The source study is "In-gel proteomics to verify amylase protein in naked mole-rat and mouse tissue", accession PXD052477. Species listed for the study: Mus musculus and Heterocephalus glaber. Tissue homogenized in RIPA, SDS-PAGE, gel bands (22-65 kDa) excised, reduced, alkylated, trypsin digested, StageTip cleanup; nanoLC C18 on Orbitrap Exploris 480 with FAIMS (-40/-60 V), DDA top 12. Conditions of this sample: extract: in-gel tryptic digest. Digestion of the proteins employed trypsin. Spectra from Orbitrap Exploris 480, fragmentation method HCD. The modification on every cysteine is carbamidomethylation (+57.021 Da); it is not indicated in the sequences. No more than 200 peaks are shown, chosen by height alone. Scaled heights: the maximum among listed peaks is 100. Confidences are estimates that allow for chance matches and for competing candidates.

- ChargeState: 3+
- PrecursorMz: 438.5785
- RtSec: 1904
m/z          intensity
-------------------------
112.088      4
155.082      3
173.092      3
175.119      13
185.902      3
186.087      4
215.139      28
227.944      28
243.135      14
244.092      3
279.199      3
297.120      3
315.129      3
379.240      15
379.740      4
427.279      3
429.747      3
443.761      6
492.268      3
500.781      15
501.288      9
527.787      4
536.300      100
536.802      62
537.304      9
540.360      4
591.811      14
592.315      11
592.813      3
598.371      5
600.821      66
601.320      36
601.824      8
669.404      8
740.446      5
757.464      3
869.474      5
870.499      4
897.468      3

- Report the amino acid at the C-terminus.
  Arginine (R).

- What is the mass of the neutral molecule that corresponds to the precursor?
  That works out to 1312.714 Da: (m/z − 1.00728) × 3.

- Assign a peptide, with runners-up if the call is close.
  LEANEAELLRR, near certain

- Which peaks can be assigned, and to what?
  [(175.119, "y1+"), (279.199, "y4++"), (757.464, "y6+"), (379.240, "y6++"), (443.761, "y7++"), (500.781, "y8++"), (536.300, "y9++"), (600.821, "y10++"), (243.135, "b2+"), (427.279, "y3-NH3+"), (540.360, "y4-NH3+"), (669.404, "y5-NH3+"), (740.446, "y6-NH3+"), (869.474, "y7-NH3+"), (492.268, "y8-NH3++"), (527.787, "y9-NH3++"), (591.811, "y10-H2O++"), (215.139, "a2+"), (186.087, "internal AN"), (244.092, "internal NE"), (297.120, "internal EAN-H2O"), (315.129, "internal EAN"), (112.088, "imm R-NH3"), (379.740, "y6++ isotope"), (536.802, "y9++ isotope"), (537.304, "y9++ 2nd isotope"), (592.315, "y10-H2O++ isotope"), (592.813, "y10-H2O++ 2nd isotope"), (601.320, "y10++ isotope"), (601.824, "y10++ 2nd isotope")]

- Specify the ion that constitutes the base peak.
  The peak at m/z 536.300 comes from y9++, that is, the last 9 residues (ANEAELLRR), charge 2+.

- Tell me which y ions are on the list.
  y1, y4, y6, y7, y8, y9 and y10.

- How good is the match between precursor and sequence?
  Computed m/z 438.5772, giving +2.9 ppm error.

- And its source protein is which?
  Polymerase I and transcript release factor (Cavin1, A0AAX6PT09, Heterocephalus glaber), residues 139 to 149; it is shared, with other genes numbering 1.